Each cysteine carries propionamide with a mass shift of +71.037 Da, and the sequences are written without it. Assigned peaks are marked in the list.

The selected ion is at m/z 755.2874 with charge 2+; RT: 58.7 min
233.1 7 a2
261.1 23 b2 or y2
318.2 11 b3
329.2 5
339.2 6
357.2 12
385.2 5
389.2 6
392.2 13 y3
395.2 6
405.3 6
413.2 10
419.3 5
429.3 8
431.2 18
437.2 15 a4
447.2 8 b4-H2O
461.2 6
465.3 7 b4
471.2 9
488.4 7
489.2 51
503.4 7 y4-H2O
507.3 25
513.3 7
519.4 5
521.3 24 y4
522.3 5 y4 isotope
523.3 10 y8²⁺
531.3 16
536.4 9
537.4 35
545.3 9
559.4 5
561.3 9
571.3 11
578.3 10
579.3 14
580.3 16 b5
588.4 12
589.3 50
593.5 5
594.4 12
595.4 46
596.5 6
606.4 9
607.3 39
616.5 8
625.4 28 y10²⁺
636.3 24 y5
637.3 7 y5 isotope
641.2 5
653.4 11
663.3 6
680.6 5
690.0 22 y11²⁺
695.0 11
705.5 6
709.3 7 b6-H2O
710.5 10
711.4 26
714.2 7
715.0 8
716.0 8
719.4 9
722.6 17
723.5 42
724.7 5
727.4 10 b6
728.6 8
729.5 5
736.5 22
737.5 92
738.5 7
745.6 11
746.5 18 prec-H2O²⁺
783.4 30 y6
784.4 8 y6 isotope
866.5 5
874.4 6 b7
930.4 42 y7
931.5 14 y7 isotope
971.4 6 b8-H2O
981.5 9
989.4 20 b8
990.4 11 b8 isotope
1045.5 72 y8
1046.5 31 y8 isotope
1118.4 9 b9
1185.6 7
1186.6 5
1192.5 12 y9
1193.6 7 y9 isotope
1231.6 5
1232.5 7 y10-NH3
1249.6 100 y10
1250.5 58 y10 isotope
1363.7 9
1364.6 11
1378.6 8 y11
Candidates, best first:
1. MEGFDM[Oxidation]FDEMNK - confident
Modified residues: oxidation on M6 | Calculated monoisotopic mass: 1508.5622 Da | Precursor mass error: -1.3 ppm | From protein: Protein translocase subunit SecA 1 (secA1, Q18CN0) | Location: 810-821 | Organism: Clostridioides difficile | Measured neutral mass: 1508.560 Da | Order not fixed by the main ion series: M10-K12

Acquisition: The sample was prepared from Clostridioides difficile 630. Experimental condition: strain: 630Δerm; material: cells; extract: cytosolic protein fraction; medium: brain heart infusion (BHI) complex medium; time: late exponential phase; internal standard: 15N-labelled cells grown on 15N-CDCM. Protein cleavage by trypsin. MS instrument: LTQ Orbitrap Velos | fragmentation: CID. Low-resolution MS/MS; allow 0.5 m/z on fragment masses.